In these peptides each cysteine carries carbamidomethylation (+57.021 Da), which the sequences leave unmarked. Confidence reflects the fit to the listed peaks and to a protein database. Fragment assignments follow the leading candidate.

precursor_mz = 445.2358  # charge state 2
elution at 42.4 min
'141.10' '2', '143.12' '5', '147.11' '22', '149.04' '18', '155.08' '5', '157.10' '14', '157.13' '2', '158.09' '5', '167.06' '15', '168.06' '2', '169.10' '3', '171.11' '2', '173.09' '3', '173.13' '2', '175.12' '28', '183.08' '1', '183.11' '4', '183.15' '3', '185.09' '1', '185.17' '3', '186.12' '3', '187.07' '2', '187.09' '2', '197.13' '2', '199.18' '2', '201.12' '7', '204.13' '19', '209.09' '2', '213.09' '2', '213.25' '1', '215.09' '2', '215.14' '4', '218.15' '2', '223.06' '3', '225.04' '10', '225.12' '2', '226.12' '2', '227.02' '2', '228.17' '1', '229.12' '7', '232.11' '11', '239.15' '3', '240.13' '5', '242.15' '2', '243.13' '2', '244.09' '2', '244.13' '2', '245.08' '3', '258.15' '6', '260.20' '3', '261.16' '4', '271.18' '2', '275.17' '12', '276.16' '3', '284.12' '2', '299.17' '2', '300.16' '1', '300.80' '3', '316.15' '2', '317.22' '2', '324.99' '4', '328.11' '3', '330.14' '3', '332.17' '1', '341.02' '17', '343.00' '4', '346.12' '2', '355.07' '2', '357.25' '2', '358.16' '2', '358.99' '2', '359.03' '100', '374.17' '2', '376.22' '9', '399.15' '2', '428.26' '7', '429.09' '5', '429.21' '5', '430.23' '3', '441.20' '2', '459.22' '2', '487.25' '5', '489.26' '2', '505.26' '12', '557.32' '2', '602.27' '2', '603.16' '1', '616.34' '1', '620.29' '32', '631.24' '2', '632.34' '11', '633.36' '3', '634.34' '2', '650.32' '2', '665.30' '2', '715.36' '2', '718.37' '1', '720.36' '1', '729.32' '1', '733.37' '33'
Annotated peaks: 147.11 y1, 204.13 y2, 275.17 y3, 376.22 y4, 505.26 y5, 620.29 y6, 733.37 y7, 157.10 b2, 186.12 y2-H2O, 258.15 y3-NH3, 487.25 y5-H2O, 244.13 y5-H2O(2+), 602.27 y6-H2O, 715.36 y7-H2O, 328.11 int. DET-H2O, 346.12 int. DET, 358.16 int. LDE
Top candidate: GVLDETAGK (prob. 99%)
Modifications: none; Elemental formula: C37H64N10O15; Calculated monoisotopic mass: 888.4553 Da; Precursor error: +2.0 ppm; Intensity explained: 31%; Cleavages seen: 7 of 8; Protein: Interferon-gamma-inducible GTPase Ifggd2 protein (Irgm2, J7P1Z1); Position in protein: 373-381; Organism: Rattus norvegicus; Measured neutral mass: 888.457 Da; Residues whose order the peaks leave open: G1-V2

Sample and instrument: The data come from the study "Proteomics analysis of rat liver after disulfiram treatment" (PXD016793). Organism of origin: Rattus norvegicus. Sample details: strain: Sprague-Dawley; material: liver; treatment: disulfiram; dose: 100 mg/kg body weight; medium: standard diet; time: 12 weeks. Protein digestion was performed with trypsin. MS instrument: Q Exactive | fragmentation: HCD.